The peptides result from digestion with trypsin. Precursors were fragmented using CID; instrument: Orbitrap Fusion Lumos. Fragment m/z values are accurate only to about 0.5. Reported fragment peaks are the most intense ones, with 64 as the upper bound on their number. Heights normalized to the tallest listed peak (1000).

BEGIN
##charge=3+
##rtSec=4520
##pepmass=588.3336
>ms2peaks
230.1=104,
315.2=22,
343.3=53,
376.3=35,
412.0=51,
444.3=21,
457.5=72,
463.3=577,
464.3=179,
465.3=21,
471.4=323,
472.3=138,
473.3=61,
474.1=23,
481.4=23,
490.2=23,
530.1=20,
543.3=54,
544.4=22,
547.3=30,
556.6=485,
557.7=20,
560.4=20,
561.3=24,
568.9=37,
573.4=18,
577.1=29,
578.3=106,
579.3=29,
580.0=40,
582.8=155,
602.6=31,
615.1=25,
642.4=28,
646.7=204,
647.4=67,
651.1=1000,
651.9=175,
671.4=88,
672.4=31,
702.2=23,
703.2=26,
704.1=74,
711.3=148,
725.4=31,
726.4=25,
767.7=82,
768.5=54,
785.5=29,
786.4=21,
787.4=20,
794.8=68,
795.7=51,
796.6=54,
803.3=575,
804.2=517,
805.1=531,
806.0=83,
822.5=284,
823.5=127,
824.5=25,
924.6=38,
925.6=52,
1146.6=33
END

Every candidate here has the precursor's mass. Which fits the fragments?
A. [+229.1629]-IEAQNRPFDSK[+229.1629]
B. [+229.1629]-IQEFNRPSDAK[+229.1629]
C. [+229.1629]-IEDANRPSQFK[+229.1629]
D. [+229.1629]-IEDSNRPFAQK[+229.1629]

Pick A, [+229.1629]-IEAQNRPFDSK[+229.1629]. b and y ions matched to peaks: 17 for A, 7 for B, 8 for C and 5 for D.

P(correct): 99%
Marked peaks:
651.1 → b9^2
463.3 → y2
471.4 → b6^2
822.5 → y5
646.7 → y9^2
464.3 → y2 M+1
582.8 → precursor-18^3
711.3 → y10^2
823.5 → y5 M+1
578.3 → y3
671.4 → b4
543.3 → b3
343.3 → b1
412.0 → y5^2
376.3 → y1
725.4 → y4
672.4 → b4 M+1
579.3 → y3 M+1
785.5 → b5
561.3 → y3-17
544.4 → b3 M+1
444.3 → a2
560.4 → y3-18